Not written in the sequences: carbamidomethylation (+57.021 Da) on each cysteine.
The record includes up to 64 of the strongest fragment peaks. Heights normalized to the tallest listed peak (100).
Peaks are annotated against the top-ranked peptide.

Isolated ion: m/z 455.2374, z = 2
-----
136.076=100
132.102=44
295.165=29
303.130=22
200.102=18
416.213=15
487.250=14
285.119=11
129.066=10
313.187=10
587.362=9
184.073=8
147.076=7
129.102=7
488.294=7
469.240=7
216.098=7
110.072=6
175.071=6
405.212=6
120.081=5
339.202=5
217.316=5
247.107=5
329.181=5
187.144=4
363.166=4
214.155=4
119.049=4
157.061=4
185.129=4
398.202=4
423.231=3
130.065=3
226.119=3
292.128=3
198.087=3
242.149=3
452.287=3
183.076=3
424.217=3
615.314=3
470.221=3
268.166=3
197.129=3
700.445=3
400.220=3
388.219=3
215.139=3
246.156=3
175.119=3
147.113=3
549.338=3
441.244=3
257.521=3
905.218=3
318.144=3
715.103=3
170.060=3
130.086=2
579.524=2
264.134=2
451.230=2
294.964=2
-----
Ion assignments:
132.102	y1 +L
295.165	y2 +Y
175.071	b2 +SS
303.130	b3 +Q
416.213	b4 +L
487.250	b5 +A
615.314	b6 +Q
405.212	y3-H2O
157.061	b2-H2O
285.119	b3-H2O
398.202	b4-H2O
469.240	b5-H2O
470.221	b5-NH3
147.076	a2
388.219	a4
185.129	internal LA
198.087	internal SQ-H2O
200.102	internal AQ
214.155	internal QL-CO
216.098	internal SQ
242.149	internal QL
264.134	internal QY-CO
292.128	internal QY
313.187	internal QLA
329.181	internal SQL
363.166	internal AQY
400.220	internal SQLA
441.244	internal QLAQ
136.076	immonium Y
Suggested sequence: SSQLAQYL, probability 0.99
Formula: C40H64N10O14
Monoisotopic mass: 908.4603 Da
Error: -0.1 ppm
Matched intensity: 71%
Bonds covered: 6 of 7
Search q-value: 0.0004
Precursor neutral mass: 908.460 Da
Order not shown by the fragments: none

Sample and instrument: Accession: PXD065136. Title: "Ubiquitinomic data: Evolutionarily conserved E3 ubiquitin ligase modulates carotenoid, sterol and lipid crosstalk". This one is from Phaffia rhodozyma. Sample conditions: strain: CBS 6938; genotype: wild type; material: cells; time: 12 h culture; extract: K-ε-GG ubiquitin remnant peptide enrichment. The protease here was trypsin. Note that the data were acquired on Q Exactive HF-X with HCD fragmentation.